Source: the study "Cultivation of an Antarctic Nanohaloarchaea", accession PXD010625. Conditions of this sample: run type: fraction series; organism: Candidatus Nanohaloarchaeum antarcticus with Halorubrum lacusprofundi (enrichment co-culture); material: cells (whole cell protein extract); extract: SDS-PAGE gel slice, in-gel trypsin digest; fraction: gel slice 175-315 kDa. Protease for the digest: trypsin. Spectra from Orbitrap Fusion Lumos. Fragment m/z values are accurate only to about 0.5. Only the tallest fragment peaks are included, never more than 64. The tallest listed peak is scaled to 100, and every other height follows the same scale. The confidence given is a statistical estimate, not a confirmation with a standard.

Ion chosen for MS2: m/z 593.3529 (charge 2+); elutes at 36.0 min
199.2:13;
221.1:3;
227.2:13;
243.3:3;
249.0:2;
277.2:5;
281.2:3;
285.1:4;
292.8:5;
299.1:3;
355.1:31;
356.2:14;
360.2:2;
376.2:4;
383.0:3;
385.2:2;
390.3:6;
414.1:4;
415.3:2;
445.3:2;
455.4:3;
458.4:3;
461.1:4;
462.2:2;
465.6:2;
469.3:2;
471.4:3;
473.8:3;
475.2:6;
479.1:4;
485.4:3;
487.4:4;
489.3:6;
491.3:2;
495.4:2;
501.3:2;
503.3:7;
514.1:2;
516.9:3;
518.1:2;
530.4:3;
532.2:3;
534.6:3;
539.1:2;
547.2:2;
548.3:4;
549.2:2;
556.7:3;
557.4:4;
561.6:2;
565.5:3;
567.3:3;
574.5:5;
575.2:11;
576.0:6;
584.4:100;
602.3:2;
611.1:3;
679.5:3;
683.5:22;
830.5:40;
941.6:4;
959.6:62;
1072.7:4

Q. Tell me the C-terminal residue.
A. R = arginine.

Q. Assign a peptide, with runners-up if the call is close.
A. LLEFVPAAVAR [confident]

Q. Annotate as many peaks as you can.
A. a2+ (199.2), b2+ (227.2), b3+ (356.2), y5-H2O+ (469.3), a4+ (475.2), y5+ (487.4), b4+ (503.3), y6-NH3+ (567.3), b5+ (602.3), y7+ (683.5), y8+ (830.5), y9-H2O+ (941.6), y9+ (959.6), y10+ (1072.7)

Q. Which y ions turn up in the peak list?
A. y5, y7, y8, y9 and y10.

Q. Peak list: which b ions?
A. b2, b3, b4 and b5.

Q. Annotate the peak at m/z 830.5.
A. The peak at m/z 830.5 comes from y8+, that is, the last 8 residues (FVPAAVAR), charge 1+.